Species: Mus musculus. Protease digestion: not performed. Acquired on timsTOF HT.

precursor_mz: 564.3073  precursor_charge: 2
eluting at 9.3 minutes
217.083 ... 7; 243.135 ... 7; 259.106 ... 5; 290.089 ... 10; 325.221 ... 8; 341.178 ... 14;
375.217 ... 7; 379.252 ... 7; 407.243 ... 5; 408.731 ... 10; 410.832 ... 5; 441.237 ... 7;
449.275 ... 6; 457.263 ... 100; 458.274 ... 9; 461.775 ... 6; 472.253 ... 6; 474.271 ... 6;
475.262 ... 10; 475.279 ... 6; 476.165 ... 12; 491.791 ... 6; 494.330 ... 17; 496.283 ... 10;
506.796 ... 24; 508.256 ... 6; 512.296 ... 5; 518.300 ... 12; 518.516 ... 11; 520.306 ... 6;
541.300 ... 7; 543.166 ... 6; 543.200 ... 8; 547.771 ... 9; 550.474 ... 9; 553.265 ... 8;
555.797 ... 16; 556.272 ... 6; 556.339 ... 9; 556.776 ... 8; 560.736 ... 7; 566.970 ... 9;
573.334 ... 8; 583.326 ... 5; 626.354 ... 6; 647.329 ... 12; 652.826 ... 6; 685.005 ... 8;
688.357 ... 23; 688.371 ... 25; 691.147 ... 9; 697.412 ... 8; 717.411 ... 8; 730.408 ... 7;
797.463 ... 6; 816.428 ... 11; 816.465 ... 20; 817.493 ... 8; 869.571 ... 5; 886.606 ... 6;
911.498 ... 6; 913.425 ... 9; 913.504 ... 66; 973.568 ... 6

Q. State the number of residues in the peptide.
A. A total of 10 residues.

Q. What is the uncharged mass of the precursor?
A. Evaluating 2 × (m/z − 1.00728) gives 1126.600 Da.

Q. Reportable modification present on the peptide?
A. No.

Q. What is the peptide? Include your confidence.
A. DVPKDVTRPT (prob. 99%)

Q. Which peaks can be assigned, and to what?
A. 408.731 (y7²⁺) | 457.263 (y8²⁺) | 472.253 (internal-DVTR) | 474.271 (y4) | 506.796 (y9²⁺) | 541.300 (internal-PKDVT) | 555.797 (prec-NH3²⁺) | 573.334 (y5) | 688.357 (y6) | 816.465 (y7) | 911.498 (b8) | 913.504 (y8)

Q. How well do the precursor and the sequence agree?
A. The deviation from the calculated m/z of 564.3064 is +1.6 ppm.

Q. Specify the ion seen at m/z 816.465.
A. mz=816.465; ion=y7; description=the last 7 residues (KDVTRPT), charge 1+

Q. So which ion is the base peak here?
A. The peak at m/z 457.263 is the ion y8²⁺, which here means the last 8 residues (PKDVTRPT), charge 2+.

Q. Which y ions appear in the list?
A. y4, y5, y6, y7, y8 and y9.